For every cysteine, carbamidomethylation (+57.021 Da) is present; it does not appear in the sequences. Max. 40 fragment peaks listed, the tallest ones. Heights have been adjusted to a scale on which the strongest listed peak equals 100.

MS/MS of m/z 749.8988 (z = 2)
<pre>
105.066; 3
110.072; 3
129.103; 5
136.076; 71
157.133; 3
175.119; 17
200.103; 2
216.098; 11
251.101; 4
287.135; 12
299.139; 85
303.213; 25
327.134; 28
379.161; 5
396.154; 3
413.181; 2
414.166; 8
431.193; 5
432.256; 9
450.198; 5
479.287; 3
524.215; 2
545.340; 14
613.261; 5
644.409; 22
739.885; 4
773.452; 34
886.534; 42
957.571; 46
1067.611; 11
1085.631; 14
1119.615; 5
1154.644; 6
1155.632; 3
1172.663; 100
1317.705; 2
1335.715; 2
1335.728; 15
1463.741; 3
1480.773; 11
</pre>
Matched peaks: [(175.12, "y1"), (303.21, "y2"), (432.26, "y3"), (545.34, "y4"), (644.41, "y5"), (773.45, "y6"), (886.53, "y7"), (957.57, "y8"), (479.29, "y8(2+)"), (1085.63, "y9"), (1172.66, "y10"), (1335.73, "y11"), (327.13, "b2"), (414.17, "b3"), (613.26, "b5"), (1067.61, "y9-H2O"), (1154.64, "y10-H2O"), (1155.63, "y10-NH3"), (1317.71, "y11-H2O"), (396.15, "b3-H2O"), (524.22, "b4-H2O"), (299.14, "a2"), (200.10, "int. QA"), (216.10, "int. SQ"), (251.10, "int. YS"), (287.14, "int. SQA"), (379.16, "int. YSQ"), (450.20, "int. YSQA"), (136.08, "immonium Y")]
Putative peptide: YYSQALEVLEKR
Confidence in the match: 0.99
PTMs: none; Chemical formula: C68H107N17O21; Error: +0.2 ppm; Bonds covered: 11 of 11; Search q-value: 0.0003; Taxon: Nematostella vectensis; Stretches of unproven order: none

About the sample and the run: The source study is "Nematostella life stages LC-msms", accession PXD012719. Organism(s): Nematostella vectensis. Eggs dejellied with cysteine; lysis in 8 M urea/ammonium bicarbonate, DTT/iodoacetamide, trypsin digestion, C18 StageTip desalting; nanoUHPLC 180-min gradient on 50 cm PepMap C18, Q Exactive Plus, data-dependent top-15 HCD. Protein digestion was performed with trypsin. The peak lists were processed by MaxQuant, which moves fragments of known charge to their 1+ m/z.